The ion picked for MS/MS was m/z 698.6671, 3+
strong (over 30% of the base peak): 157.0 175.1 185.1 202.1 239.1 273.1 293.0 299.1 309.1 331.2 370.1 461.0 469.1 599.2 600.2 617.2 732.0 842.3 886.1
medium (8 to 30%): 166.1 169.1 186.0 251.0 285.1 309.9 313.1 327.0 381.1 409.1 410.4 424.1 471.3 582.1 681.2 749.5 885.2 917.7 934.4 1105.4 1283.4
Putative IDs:
- VPSNAVVM[+15.9949]SNLM[+15.9949]SDGNDRR [very likely, 90%]
Calculated mass: 2092.9630 Da | Matched intensity: 31% | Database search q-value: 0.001 | Protein match: Uncharacterized protein ORF76 (ORF76, F1D198) | Observed mass: 2092.979 Da
Fragment assignments:
| m/z | ion |
|---|---|
| 175.1 | y1 +R |
| 331.2 | y2 +R |
| 166.1 | y2(2+) |
| 617.2 | y5 +GND |
| 309.1 | y5(2+) |
| 469.1 | b5 |
| 157.0 | y1-H2O |
| 313.1 | y2-H2O |
| 599.2 | y5-H2O |
| 381.1 | b4-NH3 |
| 169.1 | a2 |
| 370.1 | a4 |

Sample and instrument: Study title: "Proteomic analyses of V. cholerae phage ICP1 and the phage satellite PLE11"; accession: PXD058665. The study covers Vibrio cholerae O1 biovar El Tor str. N16961 and Vibrio phage ICP1_2006_E. Experimental condition: strain: ICP1_2006_Dha_E deltaCRISPR deltacas2-3; material: purified ICP1 virions; genotype: PLE-negative host; treatment: infection with ICP1_2006_Dha_E deltaCRISPR deltacas2-3 at MOI 2.5. Proteins were digested with trypsin. These are HCD spectra acquired on Orbitrap Fusion Lumos. Fragment masses are of low resolution, good to about 0.5 m/z.